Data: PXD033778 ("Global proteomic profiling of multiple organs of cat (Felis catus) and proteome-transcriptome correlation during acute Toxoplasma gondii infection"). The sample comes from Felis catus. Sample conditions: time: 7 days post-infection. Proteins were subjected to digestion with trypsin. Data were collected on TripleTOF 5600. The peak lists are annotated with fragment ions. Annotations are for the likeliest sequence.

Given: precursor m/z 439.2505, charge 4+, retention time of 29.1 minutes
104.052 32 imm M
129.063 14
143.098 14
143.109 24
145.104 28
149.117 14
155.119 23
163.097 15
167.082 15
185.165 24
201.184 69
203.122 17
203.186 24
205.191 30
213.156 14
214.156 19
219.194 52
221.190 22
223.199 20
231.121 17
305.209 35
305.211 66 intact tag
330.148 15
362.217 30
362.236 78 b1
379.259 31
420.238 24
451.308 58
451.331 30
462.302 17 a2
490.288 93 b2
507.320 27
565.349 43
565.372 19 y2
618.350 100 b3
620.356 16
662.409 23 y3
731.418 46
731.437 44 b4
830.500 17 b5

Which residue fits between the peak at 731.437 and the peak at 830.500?
The gap comes to 99.063. The residue that fits is valine (V), residue mass 99.068.

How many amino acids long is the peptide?
The peptide is 10 residues long.

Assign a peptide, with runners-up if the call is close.
  (itraq8)-GQQLVMMPNK(itraq8) (very strong)

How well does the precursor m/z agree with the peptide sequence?
The deviation from the calculated m/z of 439.2533 is -6.3 ppm.

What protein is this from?
Tr-type G domain-containing protein (GSPT1, A0ABI7W9G8), residues 470 to 479; it is shared, with other genes numbering 1.